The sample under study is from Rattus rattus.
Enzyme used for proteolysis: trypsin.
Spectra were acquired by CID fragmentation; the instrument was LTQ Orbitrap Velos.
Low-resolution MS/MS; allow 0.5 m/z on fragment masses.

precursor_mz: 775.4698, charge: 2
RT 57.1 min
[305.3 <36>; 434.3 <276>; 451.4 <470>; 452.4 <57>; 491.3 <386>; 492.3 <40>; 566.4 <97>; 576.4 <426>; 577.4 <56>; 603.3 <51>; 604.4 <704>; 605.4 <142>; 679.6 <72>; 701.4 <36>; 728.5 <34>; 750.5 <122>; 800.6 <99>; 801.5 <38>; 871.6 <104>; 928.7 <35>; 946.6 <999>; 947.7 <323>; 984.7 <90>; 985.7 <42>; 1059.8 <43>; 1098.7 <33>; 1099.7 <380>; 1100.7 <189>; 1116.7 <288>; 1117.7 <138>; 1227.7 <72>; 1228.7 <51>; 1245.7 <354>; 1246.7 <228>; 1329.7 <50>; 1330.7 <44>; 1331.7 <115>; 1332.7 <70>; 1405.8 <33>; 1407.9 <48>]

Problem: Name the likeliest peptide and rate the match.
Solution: [+304.2054]-EGLPVALDK[+304.2054]
Posterior probability: 99%

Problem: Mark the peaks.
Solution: b1 at 434.3, y1 at 451.4, y1 iso1 at 452.4, b2 at 491.3, b2 iso1 at 492.3, y2 at 566.4, a3 at 576.4, b3 at 604.4, b3 iso1 at 605.4, y3 at 679.6, b4 at 701.4, y4 at 750.5, b5 at 800.6, b5 iso1 at 801.5, b6 at 871.6, y6-H2O at 928.7, y6 at 946.6, y6 iso1 at 947.7, b7 at 984.7, b7 iso1 at 985.7, y7 at 1059.8, y8-H2O at 1098.7, b8 at 1099.7, b8 iso1 at 1100.7, y8 at 1116.7, y8 iso1 at 1117.7

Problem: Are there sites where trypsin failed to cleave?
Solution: Zero missed sites.

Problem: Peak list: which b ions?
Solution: b1, b2, b3, b4, b5, b6, b7 and b8.

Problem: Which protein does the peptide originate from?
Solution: RNA transcription, translation and transport factor protein (Rtraf-ps2, A6JD95, Rattus norvegicus), residues 162 to 170; number of other genes with the same peptide: 2.